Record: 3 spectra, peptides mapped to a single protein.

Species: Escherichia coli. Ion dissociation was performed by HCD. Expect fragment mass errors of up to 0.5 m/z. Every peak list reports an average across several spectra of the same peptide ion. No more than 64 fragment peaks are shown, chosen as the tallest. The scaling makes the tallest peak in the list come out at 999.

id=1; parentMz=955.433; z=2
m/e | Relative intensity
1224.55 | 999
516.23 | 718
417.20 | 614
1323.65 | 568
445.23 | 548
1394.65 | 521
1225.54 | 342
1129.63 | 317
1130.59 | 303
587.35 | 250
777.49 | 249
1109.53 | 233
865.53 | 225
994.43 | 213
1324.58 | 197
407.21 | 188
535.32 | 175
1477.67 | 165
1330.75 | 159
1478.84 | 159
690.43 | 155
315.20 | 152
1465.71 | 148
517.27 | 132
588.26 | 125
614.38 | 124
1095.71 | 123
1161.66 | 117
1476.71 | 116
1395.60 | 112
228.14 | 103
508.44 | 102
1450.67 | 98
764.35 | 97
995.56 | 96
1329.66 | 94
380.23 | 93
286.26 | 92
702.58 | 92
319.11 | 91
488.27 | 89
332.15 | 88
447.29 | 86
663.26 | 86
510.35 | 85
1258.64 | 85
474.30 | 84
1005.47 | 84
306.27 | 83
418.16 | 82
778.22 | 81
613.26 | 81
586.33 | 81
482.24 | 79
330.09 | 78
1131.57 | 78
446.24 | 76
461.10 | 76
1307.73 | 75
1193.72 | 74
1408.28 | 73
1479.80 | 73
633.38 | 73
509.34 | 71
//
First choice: E(-18.01)LGYAAVDDETTQQTMR
Estimated confidence: 0.99
Runners-up: none found
Annotated peaks: y(10) at 1224.55 | b(5) at 516.23 | a(4) at 417.20 | y(11) at 1323.65 | b(4) at 445.23 | y(12) at 1394.65 | y(10)+i at 1225.54 | b(6) at 587.35 | y(9) at 1109.53 | y(7) at 865.53 | y(8) at 994.43 | y(11)+i at 1324.58 | y(3) at 407.21 | y(4) at 535.32 | y(13) at 1465.71 | b(6)+i at 588.26 | y(12)+i at 1395.60 | y(6) at 764.35 | y(8)+i at 995.56 | a(5) at 488.27 | y(5) at 663.26 | y(2) at 306.27 | b(4)+i at 446.24

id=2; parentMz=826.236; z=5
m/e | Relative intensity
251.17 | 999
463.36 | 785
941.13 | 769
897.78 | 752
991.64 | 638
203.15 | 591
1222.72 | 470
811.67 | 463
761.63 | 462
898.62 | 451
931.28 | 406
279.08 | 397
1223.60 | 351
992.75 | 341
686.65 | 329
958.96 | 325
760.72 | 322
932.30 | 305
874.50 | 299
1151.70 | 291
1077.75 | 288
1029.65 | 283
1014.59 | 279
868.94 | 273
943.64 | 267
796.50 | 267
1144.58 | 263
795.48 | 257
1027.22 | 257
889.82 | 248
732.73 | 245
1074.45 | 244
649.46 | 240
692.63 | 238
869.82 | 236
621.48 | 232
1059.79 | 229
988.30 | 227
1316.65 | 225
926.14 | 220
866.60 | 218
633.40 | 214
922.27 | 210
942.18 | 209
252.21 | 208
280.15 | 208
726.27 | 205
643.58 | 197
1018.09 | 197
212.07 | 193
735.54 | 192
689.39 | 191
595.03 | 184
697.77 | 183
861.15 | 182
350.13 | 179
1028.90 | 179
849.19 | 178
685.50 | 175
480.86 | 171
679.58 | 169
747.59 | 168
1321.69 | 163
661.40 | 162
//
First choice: FMAQMLTHIAGDKPVTIL(+6.02)TATSGDTGAAVAHAFYGL(+6.02)PNVK
Estimated confidence: 0.99
Runners-up: none found
Annotated peaks: a(2) at 251.17 | y(19)^2 at 941.13 | y(18)^2 at 897.78 | y(20)^2 at 991.64 | y(11) at 1222.72 | y(16)^2 at 811.67 | b(2) at 279.08 | y(11)+i at 1223.60 | y(10) at 1151.70 | y(22)^2 at 1077.75 | y(9) at 1014.59 | y(8) at 943.64 | y(7) at 796.50 | b(10) at 1144.58 | a(7) at 795.48 | y(21)^2 at 1027.22 | y(14)^2 at 732.73 | b(12) at 1316.65 | y(6) at 633.40 | y(21)-18^2 at 1018.09 | b(3) at 350.13 | b(8)^2 at 480.86 | y(12) at 1321.69 | y(12)^2 or y(20)^3 at 661.40

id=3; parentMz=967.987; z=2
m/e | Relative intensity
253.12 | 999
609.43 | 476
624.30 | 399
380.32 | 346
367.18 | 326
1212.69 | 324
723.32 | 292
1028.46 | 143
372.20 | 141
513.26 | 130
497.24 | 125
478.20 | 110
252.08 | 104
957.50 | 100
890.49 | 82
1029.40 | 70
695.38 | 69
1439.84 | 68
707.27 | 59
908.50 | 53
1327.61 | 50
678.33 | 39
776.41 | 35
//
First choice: DHNEQVSFAQAVTQGL(+6.02)GK
Estimated confidence: 0.99
Runners-up: none found
Annotated peaks: b(2) at 253.12 | y(6) at 609.43 | b(5) at 624.30 | y(4) at 380.32 | b(3) at 367.18 | y(12) at 1212.69 | b(6) at 723.32 | b(9) at 1028.46 | b(4)-18 at 478.20 | b(8) at 957.50 | y(9)-17 at 890.49 | b(9)+i at 1029.40 | a(6) at 695.38 | y(14) at 1439.84

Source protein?
Threonine synthase (thrC, P00934).

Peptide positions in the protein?
DHNEQVSFAQAVTQGLGK (8-25), FMAQMLTHIAGDKPVTILTATSGDTGAAVAHAFYGLPNVK (113-152), ELGYAAVDDETTQQTMR (325-341).

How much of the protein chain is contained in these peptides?
75 of 428 residues; coverage 18%.